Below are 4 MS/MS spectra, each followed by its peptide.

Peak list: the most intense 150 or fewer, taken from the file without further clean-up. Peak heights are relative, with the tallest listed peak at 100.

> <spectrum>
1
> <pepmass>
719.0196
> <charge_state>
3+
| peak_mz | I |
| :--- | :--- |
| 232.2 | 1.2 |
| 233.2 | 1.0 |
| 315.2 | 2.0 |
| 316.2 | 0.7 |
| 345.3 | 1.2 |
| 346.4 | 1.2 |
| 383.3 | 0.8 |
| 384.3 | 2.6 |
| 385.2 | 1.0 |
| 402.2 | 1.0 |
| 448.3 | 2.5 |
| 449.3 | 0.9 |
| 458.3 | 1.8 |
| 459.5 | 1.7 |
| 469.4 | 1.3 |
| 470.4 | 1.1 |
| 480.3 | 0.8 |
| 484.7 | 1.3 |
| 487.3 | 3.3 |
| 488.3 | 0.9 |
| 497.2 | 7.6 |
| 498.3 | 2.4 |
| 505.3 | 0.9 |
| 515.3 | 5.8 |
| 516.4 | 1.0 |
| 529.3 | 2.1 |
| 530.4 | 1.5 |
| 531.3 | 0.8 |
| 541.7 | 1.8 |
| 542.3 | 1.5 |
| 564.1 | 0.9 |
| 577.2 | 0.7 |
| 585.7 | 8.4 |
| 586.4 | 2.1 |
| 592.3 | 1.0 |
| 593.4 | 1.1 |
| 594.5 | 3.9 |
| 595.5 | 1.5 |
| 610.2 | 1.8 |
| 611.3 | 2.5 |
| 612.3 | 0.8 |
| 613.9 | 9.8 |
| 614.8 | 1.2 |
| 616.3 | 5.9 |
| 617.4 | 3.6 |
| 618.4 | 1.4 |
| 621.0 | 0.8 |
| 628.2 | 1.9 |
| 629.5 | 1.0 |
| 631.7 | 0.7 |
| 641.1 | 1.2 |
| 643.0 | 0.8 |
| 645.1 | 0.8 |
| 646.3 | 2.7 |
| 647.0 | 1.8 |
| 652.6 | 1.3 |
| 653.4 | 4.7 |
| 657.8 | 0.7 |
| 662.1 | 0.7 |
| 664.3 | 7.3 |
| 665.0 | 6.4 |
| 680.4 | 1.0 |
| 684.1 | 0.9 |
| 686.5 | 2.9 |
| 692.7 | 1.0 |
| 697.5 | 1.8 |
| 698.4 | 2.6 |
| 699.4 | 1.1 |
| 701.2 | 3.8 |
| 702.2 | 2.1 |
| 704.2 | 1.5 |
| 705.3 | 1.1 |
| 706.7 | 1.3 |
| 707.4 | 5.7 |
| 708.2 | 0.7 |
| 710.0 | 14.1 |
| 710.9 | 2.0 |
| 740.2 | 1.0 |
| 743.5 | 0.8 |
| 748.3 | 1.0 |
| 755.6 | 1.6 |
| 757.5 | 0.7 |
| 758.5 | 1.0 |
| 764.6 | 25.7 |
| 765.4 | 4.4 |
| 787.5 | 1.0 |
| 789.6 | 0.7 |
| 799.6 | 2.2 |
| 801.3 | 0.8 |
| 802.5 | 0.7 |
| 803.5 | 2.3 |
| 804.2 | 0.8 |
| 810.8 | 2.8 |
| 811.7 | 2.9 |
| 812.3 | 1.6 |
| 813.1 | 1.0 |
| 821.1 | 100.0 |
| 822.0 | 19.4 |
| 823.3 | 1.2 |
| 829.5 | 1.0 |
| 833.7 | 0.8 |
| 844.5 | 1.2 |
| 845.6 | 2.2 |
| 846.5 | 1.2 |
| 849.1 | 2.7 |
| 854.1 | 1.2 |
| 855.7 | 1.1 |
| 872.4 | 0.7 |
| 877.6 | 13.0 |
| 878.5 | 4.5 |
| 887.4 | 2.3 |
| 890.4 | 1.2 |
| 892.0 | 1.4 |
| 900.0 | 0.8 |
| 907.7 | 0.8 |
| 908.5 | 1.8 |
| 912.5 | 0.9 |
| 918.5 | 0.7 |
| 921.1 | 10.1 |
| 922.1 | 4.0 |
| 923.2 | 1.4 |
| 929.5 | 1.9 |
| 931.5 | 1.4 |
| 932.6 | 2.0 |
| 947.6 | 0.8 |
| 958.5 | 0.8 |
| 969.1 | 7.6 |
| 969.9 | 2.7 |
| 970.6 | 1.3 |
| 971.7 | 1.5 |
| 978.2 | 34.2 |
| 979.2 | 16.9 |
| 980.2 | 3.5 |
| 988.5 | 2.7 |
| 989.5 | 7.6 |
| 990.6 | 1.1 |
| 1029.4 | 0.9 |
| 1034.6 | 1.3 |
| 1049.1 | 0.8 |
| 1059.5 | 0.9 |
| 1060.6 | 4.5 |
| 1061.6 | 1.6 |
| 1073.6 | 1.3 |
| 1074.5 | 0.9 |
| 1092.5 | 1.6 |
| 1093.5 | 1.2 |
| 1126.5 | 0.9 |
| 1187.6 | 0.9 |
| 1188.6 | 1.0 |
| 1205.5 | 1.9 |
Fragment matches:
* 613.9 = y11^2
* 664.3 = y12^2 +T
* 764.6 = y14^2 +SL
* 821.1 = y15^2 +I
* 877.6 = y16^2 +I
* 921.1 = y17^2 +S
* 978.2 = y18^2 +N
* 315.2 = b3 +AEN
* 515.3 = b5 +SI
* 594.5 = b12^2
* 497.2 = b5-H2O
* 611.3 = b6-NH3
* 698.4 = b7-NH3
* 516.4 = b5 13C
* 612.3 = b6-NH3 13C
* 699.4 = b7-NH3 13C
Peptide call: AENSIISLTGSNPLHDEAMR [99%]
Formula: C89H147N27O33S; Calculated mass: 2154.0375 Da

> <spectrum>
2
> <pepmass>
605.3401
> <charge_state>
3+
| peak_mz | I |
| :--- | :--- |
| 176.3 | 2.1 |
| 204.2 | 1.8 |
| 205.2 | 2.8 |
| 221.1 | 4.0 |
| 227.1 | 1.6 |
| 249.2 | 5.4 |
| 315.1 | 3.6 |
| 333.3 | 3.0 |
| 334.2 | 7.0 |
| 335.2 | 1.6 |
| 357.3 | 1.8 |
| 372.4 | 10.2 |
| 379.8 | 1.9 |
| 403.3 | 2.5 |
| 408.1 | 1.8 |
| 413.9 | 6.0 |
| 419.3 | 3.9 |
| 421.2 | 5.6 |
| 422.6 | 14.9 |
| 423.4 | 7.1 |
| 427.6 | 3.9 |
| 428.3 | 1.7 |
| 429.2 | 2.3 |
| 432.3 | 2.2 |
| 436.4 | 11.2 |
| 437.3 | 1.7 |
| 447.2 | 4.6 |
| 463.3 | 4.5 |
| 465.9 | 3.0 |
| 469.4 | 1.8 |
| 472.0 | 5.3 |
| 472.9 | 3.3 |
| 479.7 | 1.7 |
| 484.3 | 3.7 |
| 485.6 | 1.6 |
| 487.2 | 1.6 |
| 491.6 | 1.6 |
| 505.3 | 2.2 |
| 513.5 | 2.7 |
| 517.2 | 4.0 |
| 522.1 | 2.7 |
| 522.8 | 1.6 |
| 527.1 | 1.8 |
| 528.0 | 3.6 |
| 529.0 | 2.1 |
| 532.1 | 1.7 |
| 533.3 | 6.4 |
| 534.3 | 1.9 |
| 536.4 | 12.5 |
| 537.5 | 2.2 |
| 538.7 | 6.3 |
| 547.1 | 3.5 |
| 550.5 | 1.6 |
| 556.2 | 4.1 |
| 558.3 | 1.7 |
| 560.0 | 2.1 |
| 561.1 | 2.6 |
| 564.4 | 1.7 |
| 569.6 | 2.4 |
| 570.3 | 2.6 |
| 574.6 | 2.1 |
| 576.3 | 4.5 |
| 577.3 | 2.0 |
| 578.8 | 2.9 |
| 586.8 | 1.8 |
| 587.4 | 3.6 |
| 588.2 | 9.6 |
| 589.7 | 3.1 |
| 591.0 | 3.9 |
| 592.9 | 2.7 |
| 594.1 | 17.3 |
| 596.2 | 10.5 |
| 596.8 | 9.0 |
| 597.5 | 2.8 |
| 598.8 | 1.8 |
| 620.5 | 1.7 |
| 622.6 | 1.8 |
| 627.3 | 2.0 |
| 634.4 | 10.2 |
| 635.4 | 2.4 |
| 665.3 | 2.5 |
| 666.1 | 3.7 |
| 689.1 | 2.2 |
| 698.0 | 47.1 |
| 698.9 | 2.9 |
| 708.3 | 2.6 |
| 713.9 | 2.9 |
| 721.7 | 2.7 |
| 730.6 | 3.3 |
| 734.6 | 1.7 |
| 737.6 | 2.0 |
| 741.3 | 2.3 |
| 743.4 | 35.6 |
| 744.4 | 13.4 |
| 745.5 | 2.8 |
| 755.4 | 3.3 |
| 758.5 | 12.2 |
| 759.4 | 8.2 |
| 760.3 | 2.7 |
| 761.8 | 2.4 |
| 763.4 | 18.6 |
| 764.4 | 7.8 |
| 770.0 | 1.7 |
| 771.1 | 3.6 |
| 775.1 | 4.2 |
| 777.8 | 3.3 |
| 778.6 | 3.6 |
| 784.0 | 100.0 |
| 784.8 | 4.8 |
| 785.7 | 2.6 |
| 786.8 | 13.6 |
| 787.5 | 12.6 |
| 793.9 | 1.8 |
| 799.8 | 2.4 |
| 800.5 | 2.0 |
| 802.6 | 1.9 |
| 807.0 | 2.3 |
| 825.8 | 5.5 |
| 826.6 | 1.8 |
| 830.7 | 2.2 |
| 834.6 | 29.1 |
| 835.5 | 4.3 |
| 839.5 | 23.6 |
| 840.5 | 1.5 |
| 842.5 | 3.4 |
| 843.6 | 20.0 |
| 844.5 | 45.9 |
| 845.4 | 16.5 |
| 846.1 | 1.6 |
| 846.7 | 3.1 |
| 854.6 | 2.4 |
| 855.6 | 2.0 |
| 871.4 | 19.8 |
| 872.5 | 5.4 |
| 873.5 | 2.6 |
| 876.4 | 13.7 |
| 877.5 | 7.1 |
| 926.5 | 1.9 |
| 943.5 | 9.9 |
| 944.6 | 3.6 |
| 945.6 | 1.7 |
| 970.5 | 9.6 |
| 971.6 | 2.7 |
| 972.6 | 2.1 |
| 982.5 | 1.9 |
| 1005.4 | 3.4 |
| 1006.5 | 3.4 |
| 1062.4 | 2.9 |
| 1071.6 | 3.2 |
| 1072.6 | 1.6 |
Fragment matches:
* 743.4 = y6
* 372.4 = y6^2
* 844.5 = y7 +T
* 422.6 = y7^2
* 943.5 = y8 +V
* 786.8 = y13^2
* 843.6 = y14^2 +I
* 484.3 = b4
* 758.5 = b6 +C[Carbamidomethyl]N
* 871.4 = b7 +L
* 436.4 = b7^2
* 970.5 = b8 +V
* 1071.6 = b9 +T
* 536.4 = b9^2
* 834.6 = b14^2 or y14-H2O^2
* 744.4 = y6 13C
* 845.4 = y7 13C
* 872.5 = b7 13C
* 944.6 = y8 13C
* 971.6 = b8 13C
* 1072.6 = b9 13C
Peptide call: KILEC[Carbamidomethyl]NLVTPEELKK [99%]
Formula: C80H140N20O25S; Calculated mass: 1813.0019 Da

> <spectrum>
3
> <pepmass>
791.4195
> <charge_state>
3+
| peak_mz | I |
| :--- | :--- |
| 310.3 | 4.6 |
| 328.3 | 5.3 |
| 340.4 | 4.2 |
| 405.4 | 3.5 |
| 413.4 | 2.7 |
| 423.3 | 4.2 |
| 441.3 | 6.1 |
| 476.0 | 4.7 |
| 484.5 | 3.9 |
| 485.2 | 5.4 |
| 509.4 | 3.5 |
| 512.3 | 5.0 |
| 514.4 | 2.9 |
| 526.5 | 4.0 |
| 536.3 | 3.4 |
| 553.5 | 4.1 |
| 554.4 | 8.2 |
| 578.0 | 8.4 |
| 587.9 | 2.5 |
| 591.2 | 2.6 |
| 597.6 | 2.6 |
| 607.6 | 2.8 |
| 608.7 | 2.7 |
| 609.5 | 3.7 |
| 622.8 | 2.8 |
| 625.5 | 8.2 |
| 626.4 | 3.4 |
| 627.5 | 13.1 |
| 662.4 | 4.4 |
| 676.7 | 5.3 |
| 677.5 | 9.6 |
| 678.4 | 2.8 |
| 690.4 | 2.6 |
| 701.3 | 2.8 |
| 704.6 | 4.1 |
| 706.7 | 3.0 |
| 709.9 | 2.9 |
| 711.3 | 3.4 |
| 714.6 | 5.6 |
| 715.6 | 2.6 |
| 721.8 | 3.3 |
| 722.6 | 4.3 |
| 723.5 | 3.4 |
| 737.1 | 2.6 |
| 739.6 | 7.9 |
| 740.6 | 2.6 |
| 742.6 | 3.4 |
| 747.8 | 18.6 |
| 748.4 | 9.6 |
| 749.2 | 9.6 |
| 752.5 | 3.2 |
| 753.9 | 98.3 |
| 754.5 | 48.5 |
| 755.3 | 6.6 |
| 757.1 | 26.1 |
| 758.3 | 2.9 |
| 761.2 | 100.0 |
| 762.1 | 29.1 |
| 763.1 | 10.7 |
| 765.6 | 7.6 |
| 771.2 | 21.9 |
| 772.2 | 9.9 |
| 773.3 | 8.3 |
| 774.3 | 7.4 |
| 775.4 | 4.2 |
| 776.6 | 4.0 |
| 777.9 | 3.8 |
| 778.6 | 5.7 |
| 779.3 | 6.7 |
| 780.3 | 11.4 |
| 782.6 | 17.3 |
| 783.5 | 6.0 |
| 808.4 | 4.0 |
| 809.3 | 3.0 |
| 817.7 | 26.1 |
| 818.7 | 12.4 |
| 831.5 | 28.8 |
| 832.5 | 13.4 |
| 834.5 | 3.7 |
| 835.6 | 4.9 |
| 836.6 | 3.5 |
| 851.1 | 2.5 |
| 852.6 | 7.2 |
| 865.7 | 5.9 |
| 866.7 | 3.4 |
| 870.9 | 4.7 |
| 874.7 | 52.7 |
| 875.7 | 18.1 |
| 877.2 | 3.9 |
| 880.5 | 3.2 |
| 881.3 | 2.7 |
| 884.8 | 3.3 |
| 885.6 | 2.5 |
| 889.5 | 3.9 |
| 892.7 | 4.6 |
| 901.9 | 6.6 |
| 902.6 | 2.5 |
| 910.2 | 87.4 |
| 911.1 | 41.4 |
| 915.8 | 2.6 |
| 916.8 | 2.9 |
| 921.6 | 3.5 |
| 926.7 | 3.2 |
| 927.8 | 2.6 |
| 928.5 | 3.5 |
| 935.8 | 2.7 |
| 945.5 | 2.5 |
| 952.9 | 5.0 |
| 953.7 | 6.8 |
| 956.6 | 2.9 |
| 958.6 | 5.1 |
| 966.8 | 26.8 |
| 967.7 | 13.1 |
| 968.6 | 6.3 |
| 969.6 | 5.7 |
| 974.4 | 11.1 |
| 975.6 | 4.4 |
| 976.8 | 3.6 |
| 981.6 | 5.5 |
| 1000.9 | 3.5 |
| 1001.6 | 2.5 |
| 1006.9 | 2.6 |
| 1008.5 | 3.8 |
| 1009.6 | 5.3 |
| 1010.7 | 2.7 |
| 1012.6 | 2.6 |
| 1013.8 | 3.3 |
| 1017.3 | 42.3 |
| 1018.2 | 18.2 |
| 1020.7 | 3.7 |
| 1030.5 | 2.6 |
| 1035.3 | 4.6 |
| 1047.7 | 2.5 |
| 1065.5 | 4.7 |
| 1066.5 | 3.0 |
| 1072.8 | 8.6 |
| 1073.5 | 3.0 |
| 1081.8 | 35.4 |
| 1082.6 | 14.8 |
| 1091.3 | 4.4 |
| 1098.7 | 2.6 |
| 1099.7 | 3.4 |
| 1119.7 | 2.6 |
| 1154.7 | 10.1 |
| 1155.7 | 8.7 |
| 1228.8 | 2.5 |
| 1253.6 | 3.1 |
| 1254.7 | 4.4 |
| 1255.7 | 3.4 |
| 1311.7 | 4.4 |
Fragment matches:
* 831.5 = y7
* 1154.7 = y10 +GEH
* 578.0 = y10^2
* 1253.6 = y11 +V
* 627.5 = y11^2
* 761.2 = y14^2 +PAV
* 817.7 = y15^2 +L
* 874.7 = y16^2 +N
* 910.2 = y17^2 +A
* 966.8 = y18^2 +L
* 1017.3 = y19^2 +T
* 1081.8 = y20^2 +E
* 753.9 = y21^3 +P
* 554.4 = b5
* 625.5 = b6 +A
* 1119.7 = b11
* 626.4 = b6 13C
* 832.5 = y7 13C
* 1155.7 = y10 13C
Peptide call: IPETLANLPAVVGEHPESLTER [99%]
Formula: C104H170N28O35; Calculated mass: 2371.2383 Da

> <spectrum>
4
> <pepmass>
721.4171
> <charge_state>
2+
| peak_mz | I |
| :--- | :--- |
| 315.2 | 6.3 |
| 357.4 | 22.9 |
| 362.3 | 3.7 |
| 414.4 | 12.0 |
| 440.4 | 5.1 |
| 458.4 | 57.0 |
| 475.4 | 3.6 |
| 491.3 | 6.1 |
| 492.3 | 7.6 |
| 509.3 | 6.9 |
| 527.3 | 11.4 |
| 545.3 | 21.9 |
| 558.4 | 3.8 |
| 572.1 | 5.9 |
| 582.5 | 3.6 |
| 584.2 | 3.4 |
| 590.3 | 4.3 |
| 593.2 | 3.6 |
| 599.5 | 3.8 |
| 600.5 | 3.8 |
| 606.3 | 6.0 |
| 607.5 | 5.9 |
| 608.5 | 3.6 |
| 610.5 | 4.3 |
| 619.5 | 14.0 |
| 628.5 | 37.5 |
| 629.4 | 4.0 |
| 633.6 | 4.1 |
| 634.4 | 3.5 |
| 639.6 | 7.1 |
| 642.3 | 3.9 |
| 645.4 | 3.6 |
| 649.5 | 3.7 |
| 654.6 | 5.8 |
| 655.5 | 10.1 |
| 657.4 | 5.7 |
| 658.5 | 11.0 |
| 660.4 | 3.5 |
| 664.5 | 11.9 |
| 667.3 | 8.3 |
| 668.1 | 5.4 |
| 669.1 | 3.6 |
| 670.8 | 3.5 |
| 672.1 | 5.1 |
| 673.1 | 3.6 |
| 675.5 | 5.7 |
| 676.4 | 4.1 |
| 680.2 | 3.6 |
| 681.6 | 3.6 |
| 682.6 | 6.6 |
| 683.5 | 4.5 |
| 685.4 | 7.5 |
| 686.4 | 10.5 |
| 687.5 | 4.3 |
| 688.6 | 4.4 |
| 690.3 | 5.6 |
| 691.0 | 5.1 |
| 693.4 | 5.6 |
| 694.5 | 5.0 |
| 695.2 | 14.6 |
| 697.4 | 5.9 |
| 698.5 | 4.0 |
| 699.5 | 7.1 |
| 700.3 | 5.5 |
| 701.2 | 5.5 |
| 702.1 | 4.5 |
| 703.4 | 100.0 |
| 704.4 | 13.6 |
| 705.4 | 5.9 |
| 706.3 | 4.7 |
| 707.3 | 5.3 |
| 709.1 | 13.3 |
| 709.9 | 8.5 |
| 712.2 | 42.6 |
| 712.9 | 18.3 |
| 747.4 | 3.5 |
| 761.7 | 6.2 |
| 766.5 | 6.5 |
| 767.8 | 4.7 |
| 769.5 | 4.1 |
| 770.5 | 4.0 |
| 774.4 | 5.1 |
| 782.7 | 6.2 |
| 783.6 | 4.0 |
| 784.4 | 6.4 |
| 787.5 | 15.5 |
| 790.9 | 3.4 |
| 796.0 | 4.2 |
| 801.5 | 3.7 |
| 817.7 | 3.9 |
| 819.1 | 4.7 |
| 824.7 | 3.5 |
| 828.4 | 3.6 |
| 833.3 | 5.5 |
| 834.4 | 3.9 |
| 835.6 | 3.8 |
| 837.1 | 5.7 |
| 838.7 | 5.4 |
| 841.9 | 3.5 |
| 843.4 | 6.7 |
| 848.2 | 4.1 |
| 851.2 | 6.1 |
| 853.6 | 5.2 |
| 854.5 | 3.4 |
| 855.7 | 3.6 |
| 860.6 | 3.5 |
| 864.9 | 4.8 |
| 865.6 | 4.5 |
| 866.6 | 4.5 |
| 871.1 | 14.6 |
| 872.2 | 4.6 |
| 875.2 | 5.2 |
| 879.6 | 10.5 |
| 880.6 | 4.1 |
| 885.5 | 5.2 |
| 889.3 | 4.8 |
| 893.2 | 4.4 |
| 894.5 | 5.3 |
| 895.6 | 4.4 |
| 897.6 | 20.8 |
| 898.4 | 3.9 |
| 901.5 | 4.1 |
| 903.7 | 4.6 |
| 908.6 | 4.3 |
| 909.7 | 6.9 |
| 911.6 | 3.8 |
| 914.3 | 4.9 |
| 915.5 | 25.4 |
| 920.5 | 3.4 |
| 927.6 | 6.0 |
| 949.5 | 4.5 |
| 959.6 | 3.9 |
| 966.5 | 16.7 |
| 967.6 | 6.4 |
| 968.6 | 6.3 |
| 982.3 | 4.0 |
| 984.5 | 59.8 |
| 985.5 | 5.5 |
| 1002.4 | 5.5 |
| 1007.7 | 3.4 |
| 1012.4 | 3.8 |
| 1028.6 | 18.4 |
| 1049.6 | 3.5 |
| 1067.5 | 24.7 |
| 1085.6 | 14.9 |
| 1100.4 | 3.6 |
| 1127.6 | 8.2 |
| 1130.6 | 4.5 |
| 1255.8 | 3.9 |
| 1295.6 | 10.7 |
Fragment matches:
* 357.4 = y3 +PLK
* 458.4 = y4 +T
* 545.3 = y5 +S
* 658.5 = y6 +I
* 787.5 = y7 +E
* 915.5 = y8 +Q
* 1028.6 = y9 +L
* 1127.6 = y10 +V
* 1255.8 = y11 +Q
* 628.5 = y11^2
* 315.2 = b3 +SVQ
* 414.4 = b4 +V
* 527.3 = b5 +L
* 655.5 = b6 +Q
* 784.4 = b7 +E
* 897.6 = b8 +I
* 984.5 = b9 +S
* 1085.6 = b10 +T
* 1295.6 = b12 +PL
* 769.5 = y7-H2O
* 619.5 = y11-H2O^2
* 509.3 = b5-H2O
* 879.6 = b8-H2O
* 966.5 = b9-H2O
* 1067.5 = b10-H2O
* 712.2 = precursor-H2O^2
* 880.6 = b8-H2O 13C
* 985.5 = b9 13C
Peptide call: SVQVLQEISTPLK [99%]
Formula: C64H112N16O21; Calculated mass: 1440.8188 Da

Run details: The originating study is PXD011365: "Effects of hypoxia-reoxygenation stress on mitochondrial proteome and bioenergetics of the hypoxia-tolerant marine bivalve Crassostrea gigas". The sample was prepared from Magallana gigas. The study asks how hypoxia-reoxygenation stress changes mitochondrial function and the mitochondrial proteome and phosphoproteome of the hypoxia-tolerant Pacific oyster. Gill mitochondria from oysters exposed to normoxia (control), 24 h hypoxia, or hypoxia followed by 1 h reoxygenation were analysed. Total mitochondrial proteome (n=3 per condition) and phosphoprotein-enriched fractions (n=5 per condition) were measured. The digest was prepared with trypsin. Fragment masses are of low resolution, good to about 0.5 m/z.